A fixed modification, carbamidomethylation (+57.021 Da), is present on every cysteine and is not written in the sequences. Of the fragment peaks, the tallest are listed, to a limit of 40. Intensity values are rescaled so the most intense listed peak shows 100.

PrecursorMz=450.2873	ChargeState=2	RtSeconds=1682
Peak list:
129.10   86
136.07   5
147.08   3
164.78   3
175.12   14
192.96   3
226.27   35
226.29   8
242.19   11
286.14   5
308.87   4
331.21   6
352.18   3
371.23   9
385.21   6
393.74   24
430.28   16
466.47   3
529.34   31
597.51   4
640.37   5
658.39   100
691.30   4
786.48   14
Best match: LKEVVGVR, probability 99%
Molecular formula: C40H74N12O11
Monoisotopic mass: 898.5600 Da
Precursor mass error: +0.1 ppm
Share of listed intensity explained: 58%
Species: Chlamydomonas reinhardtii
Neutral mass: 898.560 Da
Order taken from the database: G6-V7
Explained peaks: 658.39 (y6); 529.34 (y5); 393.74 (y7^2); 430.28 (y4); 786.48 (y7); 175.12 (y1); 242.19 (b2); 371.23 (b3); 331.21 (y3); 385.21 (internal EVVG); 640.37 (y6-18)

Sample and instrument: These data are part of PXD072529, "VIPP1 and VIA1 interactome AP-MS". Species listed for the study: Synechocystis sp. PCC 6803 and Chlamydomonas reinhardtii. Sample details: extract: co-immunoprecipitation eluate, in-gel trypsin digest. Enzyme: trypsin. Which fragmentation method? HCD.